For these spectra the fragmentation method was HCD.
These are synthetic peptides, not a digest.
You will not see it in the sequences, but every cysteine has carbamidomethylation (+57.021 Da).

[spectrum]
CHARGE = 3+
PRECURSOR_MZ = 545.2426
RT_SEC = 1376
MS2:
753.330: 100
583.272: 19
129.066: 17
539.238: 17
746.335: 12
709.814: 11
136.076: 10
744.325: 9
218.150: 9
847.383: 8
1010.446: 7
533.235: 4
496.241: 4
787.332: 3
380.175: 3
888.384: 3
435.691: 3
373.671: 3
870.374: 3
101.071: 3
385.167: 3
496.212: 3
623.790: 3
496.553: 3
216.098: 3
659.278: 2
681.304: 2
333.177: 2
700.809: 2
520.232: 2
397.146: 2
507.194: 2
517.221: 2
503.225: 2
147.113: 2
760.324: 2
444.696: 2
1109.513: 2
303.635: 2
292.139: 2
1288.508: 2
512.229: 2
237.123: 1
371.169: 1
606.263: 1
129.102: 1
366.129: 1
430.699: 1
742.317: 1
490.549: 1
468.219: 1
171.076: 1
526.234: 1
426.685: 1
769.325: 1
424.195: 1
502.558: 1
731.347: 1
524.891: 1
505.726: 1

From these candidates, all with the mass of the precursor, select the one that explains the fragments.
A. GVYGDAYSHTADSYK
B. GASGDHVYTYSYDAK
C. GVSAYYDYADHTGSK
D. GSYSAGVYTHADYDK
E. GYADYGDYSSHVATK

B, peptide GASGDHVYTYSYDAK. Match counts for b and y ions: 5 for A, 22 for B, 1 for C, 2 for D and 1 for E.

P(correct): 99%
Interpreted peaks: 101.071 = a2 | 129.066 = b2 | 129.102 = y1-H2O | 136.076 = immonium Y | 147.113 = y1 | 216.098 = b3 | 218.150 = y2 | 292.139 = y5^2 | 303.635 = b7-H2O^2 | 333.177 = y3 | 366.129 = int. SYD | 373.671 = y6^2 | 385.167 = b8-H2O^2 | 397.146 = int. SGDH | 424.195 = y7^2 | 435.691 = b9-H2O^2 | 444.696 = b9^2 | 496.241 = y4 | 502.558 = y13^3 | 505.726 = y8^2 | 507.194 = b6-H2O | 517.221 = b10-H2O^2 | 526.234 = y14^3 | 539.238 = precursor-H2O^3 | 583.272 = y5 | 606.263 = b7-H2O | 623.790 = y10^2 | 681.304 = y11^2 | 700.809 = y12-H2O^2 | 709.814 = y12^2 | 744.325 = y13-H2O^2 | 746.335 = y6 | 753.330 = y13^2 | 769.325 = b8-H2O | 787.332 = b8 | 847.383 = y7 | 870.374 = b9-H2O | 888.384 = b9 | 1010.446 = y8 | 1109.513 = y9